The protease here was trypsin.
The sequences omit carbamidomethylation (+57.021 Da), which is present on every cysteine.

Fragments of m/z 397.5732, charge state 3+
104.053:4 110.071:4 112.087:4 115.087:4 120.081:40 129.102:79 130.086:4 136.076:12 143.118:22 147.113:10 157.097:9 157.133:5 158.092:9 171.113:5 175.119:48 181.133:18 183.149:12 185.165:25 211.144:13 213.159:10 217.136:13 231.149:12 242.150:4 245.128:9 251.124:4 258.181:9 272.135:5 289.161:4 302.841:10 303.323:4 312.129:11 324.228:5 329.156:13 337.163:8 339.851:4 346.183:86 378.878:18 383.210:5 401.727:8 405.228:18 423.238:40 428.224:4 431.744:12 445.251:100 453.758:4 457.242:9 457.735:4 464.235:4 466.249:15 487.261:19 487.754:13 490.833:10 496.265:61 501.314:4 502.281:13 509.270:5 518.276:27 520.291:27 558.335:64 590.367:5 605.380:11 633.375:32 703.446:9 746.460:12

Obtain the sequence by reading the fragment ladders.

Precursor (3+) at m/z 397.5732: neutral mass 1189.698 Da.

Beginning at water plus a proton (19.018), read the y ions from the C-terminus:
y1 175.119: +156.101 = R
y2 289.161: +114.042 = N
y3 346.183: +57.022 = G
y4 445.251: +99.068 = V
y5 558.335: +113.084 = L/I
The gap from the last y ion to the whole peptide (MH+) is 632.37, which corresponds to a gap, left open

b ions in order from the N-terminus, measured from a proton (1.007):
b(n) 423.238: +422.231 = a gap, left open
b(n) 520.291: +97.053 = P
b(n) 633.375: +113.084 = L/I
b(n) 746.460: +113.085 = L/I

Partial sequence: <gap 422.231>PLLVGNR. Mass does not tell L from I, so L stands for either.

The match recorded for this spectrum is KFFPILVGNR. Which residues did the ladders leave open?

422.231: KFF, 422.232 by calculation
Total: 1189.697 Da calculated, 1189.698 Da from the precursor.

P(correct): 99%
Fragment ions:
112.087	immonium R-NH3
120.081	immonium F
129.102	int VG-CO
157.097	int VG
158.092	y1-NH3
175.119	y1
183.149	int PI-CO
185.165	int LV-CO
211.144	int PI
213.159	int LV
245.128	int FP
272.135	y2-NH3
289.161	y2
324.228	int PIL
329.156	y3-NH3
346.183	y3
405.228	b3-H2O
423.238	b3
428.224	y4-NH3
445.251	y4
502.281	b4-H2O
520.291	b4
558.335	y5
605.380	a5
633.375	b5
746.460	b6